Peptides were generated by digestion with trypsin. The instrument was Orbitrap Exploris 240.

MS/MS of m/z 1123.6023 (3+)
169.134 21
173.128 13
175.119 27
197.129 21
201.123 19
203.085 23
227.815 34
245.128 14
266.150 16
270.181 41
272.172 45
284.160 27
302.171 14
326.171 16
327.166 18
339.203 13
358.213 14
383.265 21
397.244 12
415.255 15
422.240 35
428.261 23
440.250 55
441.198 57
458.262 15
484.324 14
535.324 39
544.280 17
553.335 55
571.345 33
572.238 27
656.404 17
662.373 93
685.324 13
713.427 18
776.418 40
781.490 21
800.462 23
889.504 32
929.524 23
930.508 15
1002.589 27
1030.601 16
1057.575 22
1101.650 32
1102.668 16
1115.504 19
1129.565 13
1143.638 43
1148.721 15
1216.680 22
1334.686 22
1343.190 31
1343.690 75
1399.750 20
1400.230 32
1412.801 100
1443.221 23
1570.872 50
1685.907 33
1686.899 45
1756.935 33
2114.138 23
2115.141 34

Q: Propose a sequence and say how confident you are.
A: GVISTILPVEDMPFLADGTPVDVILNPHGVPR - 99%

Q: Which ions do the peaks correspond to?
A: 175.12 -> y1 +R, 272.17 -> y2 +P, 428.26 -> y4 +GV, 662.37 -> y6 +PH, 776.42 -> y7 +N, 889.50 -> y8 +L, 1002.59 -> y9 +I, 1101.65 -> y10 +V, 1216.68 -> y11 +D, 1412.80 -> y13 +PV, 1570.87 -> y15 +GT, 1685.91 -> y16 +D, 1756.94 -> y17 +A, 2114.14 -> y20 +PFL, 1057.58 -> y20²⁺, 1343.19 -> y25²⁺, 270.18 -> b3 +GVI, 458.26 -> b5 +ST, 571.35 -> b6 +I, 781.49 -> b8 +LP, 339.20 -> b4-H2O, 440.25 -> b5-H2O, 553.34 -> b6-H2O, 169.13 -> internal PV-CO, 173.13 -> internal IS-CO, 197.13 -> internal PV, 201.12 -> internal IS, 245.13 -> internal PF, 284.16 -> internal IST-H2O, 302.17 -> internal IST, 326.17 -> internal PVE, 358.21 -> internal PFL, 415.26 -> internal ISTI, 441.20 -> internal PVED, 544.28 -> internal PFLAD, 572.24 -> internal PVEDM, 1343.69 -> y25²⁺ M+1, 1686.90 -> y16 M+1, 2115.14 -> y20 M+1

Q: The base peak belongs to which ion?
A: The signal at m/z 1412.801 corresponds to y13, namely the last 13 residues (PVDVILNPHGVPR), charge 1+.

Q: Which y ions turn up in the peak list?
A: y1, y2, y4, y6, y7, y8, y9, y10, y11, y13, y15, y16, y17, y20 and y25.

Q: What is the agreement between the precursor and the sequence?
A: 0.0 ppm, based on a calculated m/z of 1123.6023.

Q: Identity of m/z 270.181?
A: m/z 270.181 represents b3, namely the first 3 residues (GVI), charge 1+.